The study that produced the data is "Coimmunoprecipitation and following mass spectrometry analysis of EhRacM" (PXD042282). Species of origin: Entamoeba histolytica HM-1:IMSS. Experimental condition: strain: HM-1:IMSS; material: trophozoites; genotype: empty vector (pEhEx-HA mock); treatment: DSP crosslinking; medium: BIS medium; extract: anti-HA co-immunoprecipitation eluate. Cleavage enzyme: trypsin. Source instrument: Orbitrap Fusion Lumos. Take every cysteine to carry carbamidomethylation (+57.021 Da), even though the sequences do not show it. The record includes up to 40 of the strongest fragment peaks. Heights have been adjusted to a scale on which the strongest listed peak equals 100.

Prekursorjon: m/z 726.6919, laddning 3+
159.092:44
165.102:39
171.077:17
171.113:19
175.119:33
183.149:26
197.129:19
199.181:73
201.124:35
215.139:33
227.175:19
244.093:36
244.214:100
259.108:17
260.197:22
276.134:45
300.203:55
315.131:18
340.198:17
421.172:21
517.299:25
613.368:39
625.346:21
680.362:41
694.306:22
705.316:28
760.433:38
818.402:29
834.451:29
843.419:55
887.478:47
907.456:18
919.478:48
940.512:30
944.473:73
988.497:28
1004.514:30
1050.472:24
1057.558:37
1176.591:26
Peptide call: TSETQFLNEALTYYQEIK (strong, 90%)
Calculated monoisotopic mass: 2177.0528 Da
Share of listed intensity explained: 26%
Cleavages seen: 8 of 17
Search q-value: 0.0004
From protein: Protein SCAI (EHI_186790, C4LVP6)
Observed mass: 2177.054 Da
Fragment ions:
159.092:44 "unassigned"
165.102:39 "unassigned"
171.077:17 "b2-H2O"
171.113:19 "unassigned"
175.119:33 "unassigned"
183.149:26 "unassigned"
197.129:19 "unassigned"
199.181:73 "unassigned"
201.124:35 "unassigned"
215.139:33 "unassigned"
227.175:19 "unassigned"
244.093:36 "unassigned"
244.214:100 "unassigned"
259.108:17 "unassigned"
260.197:22 "y2"
276.134:45 "unassigned"
300.203:55 "unassigned"
315.131:18 "internal NEA"
340.198:17 "unassigned"
421.172:21 "internal YQE"
517.299:25 "y4"
613.368:39 "unassigned"
625.346:21 "unassigned"
680.362:41 "y5"
694.306:22 "b6"
705.316:28 "unassigned"
760.433:38 "unassigned"
818.402:29 "unassigned"
834.451:29 "unassigned"
843.419:55 "y6"
887.478:47 "unassigned"
907.456:18 "unassigned"
919.478:48 "unassigned"
940.512:30 "unassigned"
944.473:73 "y7"
988.497:28 "unassigned"
1004.514:30 "unassigned"
1050.472:24 "b9"
1057.558:37 "y8"
1176.591:26 "unassigned"